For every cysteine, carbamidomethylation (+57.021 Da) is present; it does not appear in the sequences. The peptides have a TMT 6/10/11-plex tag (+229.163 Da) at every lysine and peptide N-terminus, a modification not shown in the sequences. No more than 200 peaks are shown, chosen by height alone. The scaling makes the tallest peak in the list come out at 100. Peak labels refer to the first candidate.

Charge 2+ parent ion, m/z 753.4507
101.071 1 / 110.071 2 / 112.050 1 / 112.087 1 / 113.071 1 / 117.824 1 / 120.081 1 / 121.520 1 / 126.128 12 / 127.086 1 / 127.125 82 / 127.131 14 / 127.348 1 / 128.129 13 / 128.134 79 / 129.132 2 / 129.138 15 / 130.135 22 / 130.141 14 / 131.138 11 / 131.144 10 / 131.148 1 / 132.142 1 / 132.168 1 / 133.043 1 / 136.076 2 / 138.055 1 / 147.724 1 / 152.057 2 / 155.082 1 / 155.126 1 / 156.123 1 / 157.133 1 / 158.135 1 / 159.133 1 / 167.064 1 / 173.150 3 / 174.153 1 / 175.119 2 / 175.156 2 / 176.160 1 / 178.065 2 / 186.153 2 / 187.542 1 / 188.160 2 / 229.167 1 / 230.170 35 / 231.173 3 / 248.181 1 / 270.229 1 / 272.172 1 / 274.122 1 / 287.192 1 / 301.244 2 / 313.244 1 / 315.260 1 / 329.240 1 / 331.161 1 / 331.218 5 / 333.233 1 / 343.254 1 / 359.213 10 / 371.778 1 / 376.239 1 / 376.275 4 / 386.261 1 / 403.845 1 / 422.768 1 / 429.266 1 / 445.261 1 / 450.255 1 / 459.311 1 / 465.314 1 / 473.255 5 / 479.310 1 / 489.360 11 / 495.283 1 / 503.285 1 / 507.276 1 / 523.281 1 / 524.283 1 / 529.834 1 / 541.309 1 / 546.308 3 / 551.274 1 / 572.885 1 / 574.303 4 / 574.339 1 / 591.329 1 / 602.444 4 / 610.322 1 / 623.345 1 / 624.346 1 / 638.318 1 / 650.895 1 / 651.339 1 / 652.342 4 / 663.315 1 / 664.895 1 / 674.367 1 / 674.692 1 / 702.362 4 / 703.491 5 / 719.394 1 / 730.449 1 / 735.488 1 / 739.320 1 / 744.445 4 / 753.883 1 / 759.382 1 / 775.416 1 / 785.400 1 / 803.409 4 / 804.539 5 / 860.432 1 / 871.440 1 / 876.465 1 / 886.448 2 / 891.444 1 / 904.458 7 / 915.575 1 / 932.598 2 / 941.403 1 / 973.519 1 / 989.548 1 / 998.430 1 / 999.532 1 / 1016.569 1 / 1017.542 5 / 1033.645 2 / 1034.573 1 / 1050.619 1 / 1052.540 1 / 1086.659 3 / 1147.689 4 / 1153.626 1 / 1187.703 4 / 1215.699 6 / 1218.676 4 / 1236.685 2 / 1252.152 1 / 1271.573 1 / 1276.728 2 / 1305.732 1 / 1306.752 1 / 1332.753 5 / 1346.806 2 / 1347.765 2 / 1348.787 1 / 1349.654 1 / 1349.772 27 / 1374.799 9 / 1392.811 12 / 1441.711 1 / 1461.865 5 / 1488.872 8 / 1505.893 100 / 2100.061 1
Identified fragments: y(2) +KL 489.360, y(3) +I 602.444, y(4) +T 703.491, y(5) +T 804.539, y(6) +Q 932.598, y(7) +T 1033.645, y(8) +N 1147.689, b(1) +E 359.213, b(2) +N 473.255, b(3) +T 574.303, b(4) +Q 702.362, b(5) +T 803.409, b(6) +T 904.458, b(7) +I 1017.542, b(8) +K 1374.799, y(6)-NH3 915.575, b(5)-H2O 785.400, b(6)-H2O 886.448, b(7)-H2O 999.532, a(1) 331.218, a(2) 445.261, a(3) 546.308, a(4) 674.367, a(5) 775.416, a(6) 876.465, a(7) 989.548, a(8) 1346.806, precursor-H2O²⁺ 744.445, precursor 1505.893, int. TQT 331.161, Q immonium 101.071, intact tag 230.170, reporter 126.128, reporter 127.125, reporter 127.131, reporter 128.129, reporter 128.134, reporter 129.132, reporter 129.138, reporter 130.135, reporter 130.141, reporter 131.138, reporter 131.144, reporter 131.148, reporter+i 132.142, intact tag+i 231.173
What it could be: {"ENTQTTIKL": 0.99}
Elemental formula: C60[13C]8H118N14[15N]2O21
Calculated mass: 1504.8867 Da
Error: +0.1 ppm
Intensity explained: 75%
Cleavages seen: 8 of 8
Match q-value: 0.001
From protein: Heterogeneous nuclear ribonucleoprotein K (HNRNPK, P61978)
Position in protein: 172-180
Taxon: Homo sapiens
Order not fixed by the main ion series: none

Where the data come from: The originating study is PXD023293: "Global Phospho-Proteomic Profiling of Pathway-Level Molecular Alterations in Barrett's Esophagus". Biological source: Homo sapiens. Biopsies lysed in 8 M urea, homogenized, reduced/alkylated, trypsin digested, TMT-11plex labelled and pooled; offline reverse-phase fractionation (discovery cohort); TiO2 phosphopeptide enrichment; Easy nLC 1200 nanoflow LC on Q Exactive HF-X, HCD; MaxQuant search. Conditions of this sample: material: esophageal biopsy; multiplexed: Barrett's esophagus, paired adjacent normal and non-Barrett's control biopsies. Proteins were subjected to digestion with trypsin. The mass spectrometer used for acquisition was Q Exactive HF-X. The peak lists were processed by MaxQuant, which moves fragments of known charge to their 1+ m/z.